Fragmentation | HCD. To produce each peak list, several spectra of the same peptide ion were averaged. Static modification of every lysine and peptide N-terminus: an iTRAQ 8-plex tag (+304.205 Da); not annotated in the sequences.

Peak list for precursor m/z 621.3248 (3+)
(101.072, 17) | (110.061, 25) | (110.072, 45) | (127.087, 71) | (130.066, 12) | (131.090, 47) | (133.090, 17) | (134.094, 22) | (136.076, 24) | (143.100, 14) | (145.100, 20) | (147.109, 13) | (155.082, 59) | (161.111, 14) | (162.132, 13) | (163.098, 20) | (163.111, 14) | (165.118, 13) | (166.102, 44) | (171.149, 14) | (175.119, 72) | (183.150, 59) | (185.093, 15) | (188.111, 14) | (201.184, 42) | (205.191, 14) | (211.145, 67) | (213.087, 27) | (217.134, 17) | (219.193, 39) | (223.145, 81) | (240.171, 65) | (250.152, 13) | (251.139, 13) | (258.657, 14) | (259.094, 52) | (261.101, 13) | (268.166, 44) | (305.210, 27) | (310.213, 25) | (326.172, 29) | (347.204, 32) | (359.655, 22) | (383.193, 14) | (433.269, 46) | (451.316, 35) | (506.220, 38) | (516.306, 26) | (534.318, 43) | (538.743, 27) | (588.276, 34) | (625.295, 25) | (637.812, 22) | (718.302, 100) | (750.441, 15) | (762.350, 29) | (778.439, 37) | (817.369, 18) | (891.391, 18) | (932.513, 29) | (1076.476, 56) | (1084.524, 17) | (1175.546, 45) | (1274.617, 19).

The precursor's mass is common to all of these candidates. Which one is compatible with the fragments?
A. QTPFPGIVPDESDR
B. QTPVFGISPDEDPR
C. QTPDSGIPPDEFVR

A

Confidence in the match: confident, 99%
Identified fragments:
mz,ion
101.072,immonium Q
175.119,y1
268.166,PGI internal
305.210,tag ion
310.213,IVP internal
359.655,y6++
433.269,b1
506.220,y4
516.306,b2-H2O
534.318,b2
718.302,y6
750.441,a4
778.439,b4
817.369,y7
932.513,b6
1084.524,y10